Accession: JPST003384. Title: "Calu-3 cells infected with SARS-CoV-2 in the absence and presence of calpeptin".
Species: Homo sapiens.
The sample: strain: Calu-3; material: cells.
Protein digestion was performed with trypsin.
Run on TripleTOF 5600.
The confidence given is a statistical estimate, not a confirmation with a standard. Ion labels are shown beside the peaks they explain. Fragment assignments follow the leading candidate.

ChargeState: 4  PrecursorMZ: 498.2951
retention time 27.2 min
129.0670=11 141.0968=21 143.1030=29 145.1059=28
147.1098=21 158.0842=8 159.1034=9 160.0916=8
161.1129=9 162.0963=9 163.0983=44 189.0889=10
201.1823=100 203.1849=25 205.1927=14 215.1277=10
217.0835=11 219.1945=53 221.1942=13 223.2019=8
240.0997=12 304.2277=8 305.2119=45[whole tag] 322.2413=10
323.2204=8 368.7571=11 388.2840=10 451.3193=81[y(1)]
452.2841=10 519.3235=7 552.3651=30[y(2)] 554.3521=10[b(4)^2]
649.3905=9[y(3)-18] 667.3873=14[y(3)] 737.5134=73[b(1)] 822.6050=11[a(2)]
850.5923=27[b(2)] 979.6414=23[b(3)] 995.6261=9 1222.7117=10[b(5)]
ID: (+304.21)-K(+304.21)IEQDTDTK(+304.21)
Estimated confidence: almost certain, 99%
Not ruled out: nothing close
Calculated mass: 1989.1510 Da | Error: +0.1 ppm | Share of listed intensity explained: 39% | Organism: Homo sapiens | Observed mass: 1989.151 Da | Order taken from the database: none